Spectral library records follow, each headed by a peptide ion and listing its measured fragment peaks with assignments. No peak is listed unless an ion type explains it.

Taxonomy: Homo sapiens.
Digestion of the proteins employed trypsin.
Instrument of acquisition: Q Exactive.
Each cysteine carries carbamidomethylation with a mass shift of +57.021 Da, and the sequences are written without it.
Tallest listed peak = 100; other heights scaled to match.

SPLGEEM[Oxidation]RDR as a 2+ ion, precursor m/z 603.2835
112.087 [3] = Imm-R-NH3
157.097 [6] = a2+
175.119 [26] = y1+
185.092 [8] = b2+
280.165 [3] = b3-H2O+
290.146 [2] = y2+
298.177 [2] = b3+
484.244 [2] = b5+
571.284 [100] = p-CH4SO++
594.278 [7] = p-H2O++
594.774 [8] = p-NH3++
613.284 [2] = b6+
967.452 [8] = b9-CH4SO+
1031.443 [4] = b9+
Reliability: 99%